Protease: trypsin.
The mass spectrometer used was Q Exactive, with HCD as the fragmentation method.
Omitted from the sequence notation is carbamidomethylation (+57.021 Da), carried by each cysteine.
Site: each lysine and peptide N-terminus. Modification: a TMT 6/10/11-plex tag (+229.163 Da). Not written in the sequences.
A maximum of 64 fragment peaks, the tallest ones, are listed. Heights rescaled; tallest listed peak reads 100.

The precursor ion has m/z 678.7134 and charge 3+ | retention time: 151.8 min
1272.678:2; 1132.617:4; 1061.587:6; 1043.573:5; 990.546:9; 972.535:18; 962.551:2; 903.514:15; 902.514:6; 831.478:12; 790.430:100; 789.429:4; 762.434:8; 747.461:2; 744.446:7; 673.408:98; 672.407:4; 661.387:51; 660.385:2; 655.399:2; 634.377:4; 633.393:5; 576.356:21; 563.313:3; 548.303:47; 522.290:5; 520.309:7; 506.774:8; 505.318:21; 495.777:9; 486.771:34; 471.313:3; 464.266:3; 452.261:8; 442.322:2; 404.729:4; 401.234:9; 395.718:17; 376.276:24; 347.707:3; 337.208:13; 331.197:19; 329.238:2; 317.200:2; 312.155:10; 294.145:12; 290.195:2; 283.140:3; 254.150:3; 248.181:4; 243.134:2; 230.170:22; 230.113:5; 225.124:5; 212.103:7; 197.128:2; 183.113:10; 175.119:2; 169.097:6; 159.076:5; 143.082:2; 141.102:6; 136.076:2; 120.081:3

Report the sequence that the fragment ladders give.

The uncharged mass of the precursor at m/z 678.7134 (3+) is 2033.118 Da.

y fragments, read from the C-terminus, starting with one water and one proton (19.018):
y1 376.276: +357.258 = K(+229.16)
y2 505.318: +129.042 = E
y3 576.356: +71.038 = A
y4 673.408: +97.052 = P
y5 744.446: +71.038 = A
y6 831.478: +87.032 = S
y7 902.514: +71.036 = A
Last y ion to MH+: 1131.61 = an open gap

Beginning at a proton (1.007), read the b ions from the N-terminus:
b2 401.234: +400.227 = a gap consistent with G + N, after taking off the terminal +229.16
b3 548.303: +147.069 = F
b4 661.387: +113.084 = L/I
b5 790.430: +129.043 = E
b6 903.514: +113.084 = L/I
b7 990.546: +87.032 = S
b8 1061.587: +71.041 = A
b9 1132.617: +71.030 = A

Reading, N- to C-terminus: {400.227}FLELSAAASAPAEK (unresolved stretches are given as masses). Mass does not tell L from I, so L stands for either.

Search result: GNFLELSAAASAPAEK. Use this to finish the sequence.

Gap 400.227 -> [TMT6plex]-GN (400.227)
Its calculated mass is 2033.120 Da, and the precursor gives 2033.118.

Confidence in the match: 99%
Ions assigned: b5 = 790.43, y4 = 673.41, b4 = 661.39, b3 = 548.30, y1 = 376.28, intact tag = 230.17, y3 = 576.36, y2 = 505.32, b7-H2O = 972.54, b6 = 903.51, y4²⁺ = 337.21, y6 = 831.48, b7 = 990.55, b2 = 401.23, a5 = 762.43, y5 = 744.45, internal-SAA-H2O = 212.10, a3 = 520.31, y7 = 902.51, b8 = 1061.59, internal-AP-CO = 141.10, internal-AP = 169.10, internal-SA = 159.08, a4 = 633.39, b8-H2O = 1043.57, internal-LE-H2O = 225.12, internal-SAA = 230.11, b9 = 1132.62, immonium F = 120.08, internal-LE = 243.13, y4-H2O = 655.40, a7 = 962.55, b11-H2O = 1272.68, internal-AA = 143.08